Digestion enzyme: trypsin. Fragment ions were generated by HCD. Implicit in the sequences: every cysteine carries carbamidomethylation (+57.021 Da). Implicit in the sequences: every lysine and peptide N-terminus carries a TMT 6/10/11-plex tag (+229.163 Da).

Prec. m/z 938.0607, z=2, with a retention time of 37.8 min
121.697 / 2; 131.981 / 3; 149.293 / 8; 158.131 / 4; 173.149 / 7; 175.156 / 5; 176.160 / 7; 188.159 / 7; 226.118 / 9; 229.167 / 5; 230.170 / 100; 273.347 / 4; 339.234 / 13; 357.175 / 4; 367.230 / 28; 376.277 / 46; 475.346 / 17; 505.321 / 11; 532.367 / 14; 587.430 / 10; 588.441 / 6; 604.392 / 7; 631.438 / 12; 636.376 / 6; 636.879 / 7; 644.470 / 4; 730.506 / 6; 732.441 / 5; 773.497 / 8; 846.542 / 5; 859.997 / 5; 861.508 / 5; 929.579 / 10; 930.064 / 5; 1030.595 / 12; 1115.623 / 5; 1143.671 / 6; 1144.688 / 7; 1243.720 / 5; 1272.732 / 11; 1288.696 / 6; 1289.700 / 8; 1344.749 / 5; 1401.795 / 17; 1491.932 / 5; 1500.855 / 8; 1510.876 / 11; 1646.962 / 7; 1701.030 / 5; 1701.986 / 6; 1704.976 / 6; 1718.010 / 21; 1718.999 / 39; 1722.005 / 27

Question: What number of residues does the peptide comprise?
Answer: The peptide is 10 residues long.

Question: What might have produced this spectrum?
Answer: KGEQELQEVK
Reliability: very strong, 99%

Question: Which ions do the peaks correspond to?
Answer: y(1) at 376.277, y(2) at 475.346, y(3) at 604.392, y(4) at 732.441, y(9) at 1288.696, b(1) at 587.430, b(3) at 773.497, b(5) at 1030.595, b(6) at 1143.671, b(7)^2 at 636.376, int. QEV at 357.175, tag ion at 230.170, b(7)^2 13C at 636.879, y(9) 13C at 1289.700

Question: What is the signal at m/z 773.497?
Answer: The ion at m/z 773.497 is b(3), corresponding to the first 3 residues (KGE), charge 1+.